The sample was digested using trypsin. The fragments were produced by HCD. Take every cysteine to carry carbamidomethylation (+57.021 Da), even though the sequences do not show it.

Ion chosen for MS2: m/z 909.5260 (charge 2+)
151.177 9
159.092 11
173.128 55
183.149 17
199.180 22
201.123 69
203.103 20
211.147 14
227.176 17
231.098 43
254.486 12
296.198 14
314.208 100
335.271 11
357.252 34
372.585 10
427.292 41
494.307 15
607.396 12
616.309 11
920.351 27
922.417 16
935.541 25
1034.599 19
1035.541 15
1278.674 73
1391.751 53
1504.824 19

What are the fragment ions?
173.128 is a2 | 183.149 is int(PL-CO) | 199.180 is int(IL-CO) | 201.123 is b2 | 211.147 is int(PL) | 227.176 is int(IL) | 296.198 is b3-H2O | 314.208 is b3 | 357.252 is y3 | 427.292 is b4 | 494.307 is y4 | 607.396 is y5 | 935.541 is y8 | 1034.599 is y9 | 1278.674 is y11 | 1391.751 is y12 | 1504.824 is y13

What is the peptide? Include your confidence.
SILLIDEVDNVLHPLK
Chance of being right: 0.99
Lower-ranked matches: n/a